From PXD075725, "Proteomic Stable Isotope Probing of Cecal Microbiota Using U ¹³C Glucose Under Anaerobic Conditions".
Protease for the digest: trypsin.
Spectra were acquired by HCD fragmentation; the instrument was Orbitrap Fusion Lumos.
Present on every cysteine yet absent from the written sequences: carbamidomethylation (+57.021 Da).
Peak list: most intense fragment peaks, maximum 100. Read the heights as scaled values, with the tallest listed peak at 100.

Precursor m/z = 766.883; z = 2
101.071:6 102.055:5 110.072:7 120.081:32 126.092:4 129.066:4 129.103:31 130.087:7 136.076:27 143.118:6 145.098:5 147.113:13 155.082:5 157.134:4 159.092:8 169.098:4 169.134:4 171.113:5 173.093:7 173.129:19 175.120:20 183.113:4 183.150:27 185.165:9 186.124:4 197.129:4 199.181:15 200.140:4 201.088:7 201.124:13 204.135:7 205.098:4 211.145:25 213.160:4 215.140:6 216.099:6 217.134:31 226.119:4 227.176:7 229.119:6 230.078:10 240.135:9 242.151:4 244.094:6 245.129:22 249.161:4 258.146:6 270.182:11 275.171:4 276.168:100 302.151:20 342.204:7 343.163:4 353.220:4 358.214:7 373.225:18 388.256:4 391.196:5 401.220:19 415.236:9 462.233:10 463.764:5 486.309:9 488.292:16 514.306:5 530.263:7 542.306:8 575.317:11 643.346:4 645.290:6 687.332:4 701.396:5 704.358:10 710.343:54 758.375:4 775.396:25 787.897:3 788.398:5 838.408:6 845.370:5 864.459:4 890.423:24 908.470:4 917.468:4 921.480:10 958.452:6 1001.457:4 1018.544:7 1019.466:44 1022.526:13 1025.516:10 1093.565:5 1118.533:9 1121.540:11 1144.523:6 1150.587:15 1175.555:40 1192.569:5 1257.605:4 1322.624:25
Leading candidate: IPFGVEDAEIADTR (0.99)
Formula: C67H105N17O24; Bonds covered: 13 of 13; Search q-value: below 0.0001; Order not shown by the fragments: none
Fragment ions:
* 102.055 = imm. E
* 120.081 = imm. F
* 173.093 = internal AE-CO
* 175.120 = y1
* 183.150 = a2
* 201.088 = internal AE
* 201.124 = internal VE-CO
* 205.098 = internal FG
* 211.145 = b2
* 217.134 = internal PF-CO
* 229.119 = internal VE
* 245.129 = internal PF
* 276.168 = y2
* 302.151 = internal PFG
* 358.214 = b3
* 391.196 = y3
* 401.220 = internal PFGV
* 415.236 = b4
* 462.233 = y4
* 486.309 = a5
* 514.306 = b5
* 530.263 = internal PFGVE
* 575.317 = y5
* 643.346 = b6
* 645.290 = internal PFGVED
* 687.332 = y6-NH3
* 704.358 = y6
* 710.343 = y13++
* 758.375 = b7
* 775.396 = y7
* 890.423 = y8
* 958.452 = b9
* 1001.457 = y9-H2O
* 1019.466 = y9
* 1118.533 = y10
* 1175.555 = y11
* 1257.605 = b12
* 1322.624 = y12